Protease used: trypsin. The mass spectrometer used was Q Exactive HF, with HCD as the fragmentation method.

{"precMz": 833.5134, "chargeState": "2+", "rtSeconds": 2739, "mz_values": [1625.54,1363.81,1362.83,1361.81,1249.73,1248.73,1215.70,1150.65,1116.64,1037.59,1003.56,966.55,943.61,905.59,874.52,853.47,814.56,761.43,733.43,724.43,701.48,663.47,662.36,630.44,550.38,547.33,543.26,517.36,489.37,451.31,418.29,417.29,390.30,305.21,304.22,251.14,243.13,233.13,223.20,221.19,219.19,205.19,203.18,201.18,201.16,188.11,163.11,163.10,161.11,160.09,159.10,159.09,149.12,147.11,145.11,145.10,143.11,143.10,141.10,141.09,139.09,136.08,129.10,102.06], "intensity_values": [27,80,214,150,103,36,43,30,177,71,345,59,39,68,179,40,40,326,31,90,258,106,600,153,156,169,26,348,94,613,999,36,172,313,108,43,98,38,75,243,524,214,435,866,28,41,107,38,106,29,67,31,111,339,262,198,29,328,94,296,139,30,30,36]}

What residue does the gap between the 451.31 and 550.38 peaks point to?
Gap: 99.07 | Match: valine (V) | Residue mass: 99.07

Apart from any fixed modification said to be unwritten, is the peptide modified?
Modified: yes (an iTRAQ 8-plex tag on the N-terminus and an iTRAQ 8-plex tag on K9).

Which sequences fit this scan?
[+304.2054]-LEDVLEIVK[+304.2054]
Estimated probability: 0.99
Also possible: none

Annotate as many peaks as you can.
| m/z | ion |
|---|---|
| 451.31 | y1 |
| 550.38 | y2 |
| 663.47 | y3 |
| 905.59 | y5 |
| 1248.73 | y8 |
| 418.29 | b1 |
| 547.33 | b2 |
| 662.36 | b3 |
| 761.43 | b4 |
| 874.52 | b5 |
| 1003.56 | b6 |
| 1116.64 | b7 |
| 1215.70 | b8 |
| 390.30 | a1 |
| 102.06 | imm E |
| 305.21 | cleaved tag |

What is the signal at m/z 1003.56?
The peak at m/z 1003.56 is assigned to b6, which represents the first 6 residues (LEDVLE), charge 1+.

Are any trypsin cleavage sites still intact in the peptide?
Zero.

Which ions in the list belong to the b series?
b1, b2, b3, b4, b5, b6, b7 and b8.

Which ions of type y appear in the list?
y1, y2, y3, y5 and y8.